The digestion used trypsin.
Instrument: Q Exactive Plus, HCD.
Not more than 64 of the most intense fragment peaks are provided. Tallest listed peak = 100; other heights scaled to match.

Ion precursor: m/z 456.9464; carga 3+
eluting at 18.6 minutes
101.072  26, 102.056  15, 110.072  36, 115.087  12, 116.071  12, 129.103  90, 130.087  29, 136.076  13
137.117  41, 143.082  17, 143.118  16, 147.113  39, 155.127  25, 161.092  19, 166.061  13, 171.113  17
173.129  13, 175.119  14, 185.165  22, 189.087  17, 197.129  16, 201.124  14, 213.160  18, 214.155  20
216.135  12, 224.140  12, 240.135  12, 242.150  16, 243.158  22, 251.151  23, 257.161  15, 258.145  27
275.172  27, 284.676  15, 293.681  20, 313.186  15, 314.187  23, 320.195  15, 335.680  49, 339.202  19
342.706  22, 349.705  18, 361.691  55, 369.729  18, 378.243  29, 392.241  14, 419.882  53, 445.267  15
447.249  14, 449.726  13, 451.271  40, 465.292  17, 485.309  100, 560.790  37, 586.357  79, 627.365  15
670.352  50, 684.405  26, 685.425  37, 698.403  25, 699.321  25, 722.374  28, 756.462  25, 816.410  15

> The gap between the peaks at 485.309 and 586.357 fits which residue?
That is a gap of 101.048, so it matches threonine (T) (residue mass 101.048).

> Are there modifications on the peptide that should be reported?
Modifications to report: none.

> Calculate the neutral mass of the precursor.
1367.817 Da [(m/z − 1.00728) × 3].

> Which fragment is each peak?
147.113: y1 +K
275.172: y2 +Q
485.309: y4 +PI
243.158: y4 2+
586.357: y5 +T
293.681: y5 2+
685.425: y6 +V
756.462: y7 +A
216.135: b2 +KS
684.405: b7
342.706: b7 2+
392.241: b8 2+ +V
129.103: y1-H2O
130.087: y1-NH3
257.161: y2-H2O
258.145: y2-NH3
284.676: y5-H2O 2+
369.729: y7-H2O 2+
451.271: precursor-NH3 3+
242.150: internal-AAV
313.186: internal-SKP
339.202: internal-PIQ
101.072: Imm-Q

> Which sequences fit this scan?
* KSKPTAAVTPIQK	0.99

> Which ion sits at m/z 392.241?
Assignment for m/z 392.241: b8 2+, i.e. the first 8 residues (KSKPTAAV), charge 2+.

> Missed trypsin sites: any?
1, located after K1.

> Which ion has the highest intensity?
The ion at m/z 485.309 is y4, corresponding to the last 4 residues (PIQK), charge 1+.